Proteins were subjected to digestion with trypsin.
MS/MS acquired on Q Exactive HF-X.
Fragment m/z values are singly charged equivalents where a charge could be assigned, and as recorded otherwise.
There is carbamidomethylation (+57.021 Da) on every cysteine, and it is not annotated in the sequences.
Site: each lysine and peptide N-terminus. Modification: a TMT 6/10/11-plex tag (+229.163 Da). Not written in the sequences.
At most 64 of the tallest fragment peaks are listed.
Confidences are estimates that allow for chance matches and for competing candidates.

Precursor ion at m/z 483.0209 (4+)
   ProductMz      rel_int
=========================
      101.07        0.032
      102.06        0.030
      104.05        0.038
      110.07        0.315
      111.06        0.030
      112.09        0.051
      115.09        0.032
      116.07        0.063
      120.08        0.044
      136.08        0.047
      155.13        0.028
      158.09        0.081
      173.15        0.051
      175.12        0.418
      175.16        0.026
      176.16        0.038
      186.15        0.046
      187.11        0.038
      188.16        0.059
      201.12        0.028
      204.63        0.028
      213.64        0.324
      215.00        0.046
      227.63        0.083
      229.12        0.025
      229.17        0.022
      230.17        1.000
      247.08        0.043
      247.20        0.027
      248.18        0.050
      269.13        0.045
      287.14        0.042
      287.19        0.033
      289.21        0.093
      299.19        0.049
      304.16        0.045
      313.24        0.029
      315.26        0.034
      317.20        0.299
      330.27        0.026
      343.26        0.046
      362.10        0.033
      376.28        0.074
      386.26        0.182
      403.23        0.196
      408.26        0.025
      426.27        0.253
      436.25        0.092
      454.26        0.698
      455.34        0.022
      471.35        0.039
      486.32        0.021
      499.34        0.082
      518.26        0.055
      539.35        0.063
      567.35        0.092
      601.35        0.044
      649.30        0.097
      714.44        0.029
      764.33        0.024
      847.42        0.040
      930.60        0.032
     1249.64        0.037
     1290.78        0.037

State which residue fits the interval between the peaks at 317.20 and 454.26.
Difference 137.06, in line with histidine (H) (residue mass 137.06).

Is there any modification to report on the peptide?
Negative.

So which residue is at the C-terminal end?
Arginine [R].

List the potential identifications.
SHIIKQDMDVER
Estimated probability: 99%

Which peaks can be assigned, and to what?
175.12: y1
304.16: y2
403.23: y3
518.26: y4
649.30: y5
764.33: y6
1249.64: y8
317.20: b1
454.26: b2
227.63: b2^2
567.35: b3
158.09: y1-NH3
287.14: y2-NH3
436.25: b2-H2O
289.21: a1
426.27: a2
539.35: a3
201.12: internal-VE-CO
229.12: internal-VE
247.08: internal-DM
362.10: internal-DMD
471.35: internal-IK
486.32: internal-KQ
601.35: internal-KQD
714.44: internal-IKQD
101.07: Imm-Q
102.06: Imm-E
104.05: Imm-M
110.07: Imm-H
112.09: Imm-R-NH3
230.17: intact tag

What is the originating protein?
Probable JmjC domain-containing histone demethylation protein 2C (JMJD1C, Q15652), residues 1061 to 1072.

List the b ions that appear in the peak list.
b1, b2 and b3.

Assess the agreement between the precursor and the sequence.
Calculated m/z 483.0212 implies an error of -0.5 ppm.

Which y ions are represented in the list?
y1, y2, y3, y4, y5, y6 and y8.